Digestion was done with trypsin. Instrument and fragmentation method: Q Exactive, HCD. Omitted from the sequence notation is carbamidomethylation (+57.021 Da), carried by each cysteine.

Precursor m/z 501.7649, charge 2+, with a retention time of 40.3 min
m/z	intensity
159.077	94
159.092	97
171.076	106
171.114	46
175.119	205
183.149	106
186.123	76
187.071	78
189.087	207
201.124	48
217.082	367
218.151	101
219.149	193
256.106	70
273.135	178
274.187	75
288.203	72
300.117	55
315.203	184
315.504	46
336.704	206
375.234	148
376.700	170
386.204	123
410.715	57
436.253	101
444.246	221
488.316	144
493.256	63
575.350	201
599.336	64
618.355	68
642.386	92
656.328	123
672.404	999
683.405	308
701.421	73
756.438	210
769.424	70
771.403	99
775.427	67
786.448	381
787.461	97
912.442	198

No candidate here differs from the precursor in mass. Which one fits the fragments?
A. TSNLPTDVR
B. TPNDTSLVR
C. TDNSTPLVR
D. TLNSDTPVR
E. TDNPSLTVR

Select E (TDNPSLTVR).

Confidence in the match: almost certain
Ion assignments:
175.119,y(1)
189.087,a(2)
201.124,int(SL)
217.082,b(2)
274.187,y(2)
336.704,y(6)^2
375.234,y(3)
488.316,y(4)
493.256,prec-17^2
575.350,y(5)
672.404,y(6)
769.424,y(7)-17
786.448,y(7)